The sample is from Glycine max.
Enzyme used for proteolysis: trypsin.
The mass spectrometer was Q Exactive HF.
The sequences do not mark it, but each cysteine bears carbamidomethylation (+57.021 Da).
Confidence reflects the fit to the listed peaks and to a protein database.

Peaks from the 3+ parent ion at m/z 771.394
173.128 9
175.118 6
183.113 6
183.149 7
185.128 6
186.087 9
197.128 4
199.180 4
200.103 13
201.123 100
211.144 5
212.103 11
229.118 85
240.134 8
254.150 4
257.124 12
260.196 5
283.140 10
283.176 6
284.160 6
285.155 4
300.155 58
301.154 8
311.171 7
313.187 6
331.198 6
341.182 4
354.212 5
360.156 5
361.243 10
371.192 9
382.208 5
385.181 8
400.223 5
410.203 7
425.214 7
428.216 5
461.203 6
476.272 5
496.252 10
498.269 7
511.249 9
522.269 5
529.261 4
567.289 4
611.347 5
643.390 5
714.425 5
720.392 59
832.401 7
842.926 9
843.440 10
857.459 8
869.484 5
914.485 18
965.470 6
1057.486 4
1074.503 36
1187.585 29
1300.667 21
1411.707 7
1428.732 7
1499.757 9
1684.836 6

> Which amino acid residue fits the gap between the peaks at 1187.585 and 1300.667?
The difference is 113.082, which corresponds to leucine or isoleucine (L/I), residue mass 113.084.

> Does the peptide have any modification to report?
No modification to report.

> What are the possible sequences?
1. DLAAGTVGGAAQLICGHPFDTIK: 0.99

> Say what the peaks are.
LA internal 185.128, GGA internal 186.087, AQ internal 200.103, a2 201.123, b2 229.118, GGAA internal 257.124, y2 260.196, VGGA internal 285.155, b3 300.155, AQL internal 313.187, PFD internal 360.156, y3 361.243, b4 371.192, b5-H2O 410.203, b5 428.216, PFDT internal 461.203, y4 476.272, b6-H2O 511.249, b6 529.261, y6 720.392, y16²⁺ 842.926, y9 1074.503, y10 1187.585, y11 1300.667, y12-NH3 1411.707, y12 1428.732, y13 1499.757, y16 1684.836

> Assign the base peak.
Peak m/z 201.123 -> a2: the first 2 residues (DL), charge 1+, minus CO.